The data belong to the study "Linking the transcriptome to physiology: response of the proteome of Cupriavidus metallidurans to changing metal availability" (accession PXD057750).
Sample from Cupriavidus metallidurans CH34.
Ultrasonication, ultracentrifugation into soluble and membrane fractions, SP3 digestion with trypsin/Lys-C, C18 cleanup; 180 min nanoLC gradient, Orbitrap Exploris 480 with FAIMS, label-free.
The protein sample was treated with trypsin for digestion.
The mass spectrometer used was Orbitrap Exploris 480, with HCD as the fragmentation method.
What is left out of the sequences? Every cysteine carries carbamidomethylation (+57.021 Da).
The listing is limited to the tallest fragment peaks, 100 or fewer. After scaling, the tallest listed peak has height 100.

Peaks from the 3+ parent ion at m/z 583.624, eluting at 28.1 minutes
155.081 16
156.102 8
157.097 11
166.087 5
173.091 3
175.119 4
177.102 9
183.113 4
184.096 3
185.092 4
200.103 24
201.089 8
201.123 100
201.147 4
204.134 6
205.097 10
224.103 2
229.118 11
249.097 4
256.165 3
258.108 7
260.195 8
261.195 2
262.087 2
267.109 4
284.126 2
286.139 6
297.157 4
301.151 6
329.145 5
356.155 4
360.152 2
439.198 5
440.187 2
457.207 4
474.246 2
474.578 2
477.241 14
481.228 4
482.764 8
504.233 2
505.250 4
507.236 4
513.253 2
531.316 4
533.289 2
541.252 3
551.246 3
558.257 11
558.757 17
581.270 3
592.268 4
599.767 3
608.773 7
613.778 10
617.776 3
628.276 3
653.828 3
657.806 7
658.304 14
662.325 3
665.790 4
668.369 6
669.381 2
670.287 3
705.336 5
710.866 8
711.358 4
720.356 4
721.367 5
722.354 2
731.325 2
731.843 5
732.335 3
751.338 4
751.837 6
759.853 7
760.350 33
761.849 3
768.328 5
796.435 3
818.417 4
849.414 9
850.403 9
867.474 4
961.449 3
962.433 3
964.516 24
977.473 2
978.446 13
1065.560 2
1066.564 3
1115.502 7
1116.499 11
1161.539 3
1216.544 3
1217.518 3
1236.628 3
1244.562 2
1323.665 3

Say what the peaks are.
260.195 y2 +IK, 531.316 y5 +AAE, 668.369 y6 +H, 796.435 y7 +Q, 867.474 y8 +A, 964.516 y9 +P, 482.764 y9++, 1065.560 y10 +T, 533.289 y10++, 1236.628 y12 +GN, 1323.665 y13 +S, 662.325 y13++, 710.866 y14++ +P, 200.103 b3 +AGA, 329.145 b4 +E, 474.246 y9-NH3++, 653.828 y13-NH3++, 768.328 b9-NH3, 301.151 a4, 1066.564 y10 M+1

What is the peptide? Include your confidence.
1. AGAEPSGNTPAQHAAEIK [0.99]